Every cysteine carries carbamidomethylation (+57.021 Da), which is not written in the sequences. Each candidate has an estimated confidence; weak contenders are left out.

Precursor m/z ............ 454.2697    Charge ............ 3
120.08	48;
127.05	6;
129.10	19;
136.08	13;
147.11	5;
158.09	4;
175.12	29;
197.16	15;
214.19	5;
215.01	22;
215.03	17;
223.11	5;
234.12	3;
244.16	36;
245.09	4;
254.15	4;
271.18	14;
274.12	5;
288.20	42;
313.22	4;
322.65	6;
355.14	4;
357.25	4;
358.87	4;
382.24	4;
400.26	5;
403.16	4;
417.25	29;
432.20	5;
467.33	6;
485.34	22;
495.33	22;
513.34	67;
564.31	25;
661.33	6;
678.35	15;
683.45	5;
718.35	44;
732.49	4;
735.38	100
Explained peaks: F immonium (120.08); y1-17 (158.09); y1 (175.12); a2 (214.19); y2-17 (271.18); y2 (288.20); b3 (313.22); b4-18 (382.24); b4 (400.26); y3 (417.25); a5 (485.34); b5-18 (495.33); b5 (513.34); y4 (564.31); y5-17 (661.33); y5 (678.35); b7 (683.45); y6-17 (718.35); y6 (735.38)
Rank 1: KIASIIGNFELR
Estimated probability: 99%
Alternatives: none
Modified residues: none; Formula: C62H105N17O17; Theoretical neutral mass: 1359.7874 Da; Error: -0.1 ppm; Cleavages seen: 9 of 11; Neutral mass: 1359.787 Da; Order not shown by the fragments: K1-A3

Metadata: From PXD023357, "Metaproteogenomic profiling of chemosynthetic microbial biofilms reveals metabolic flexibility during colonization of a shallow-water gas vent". Digested with trypsin.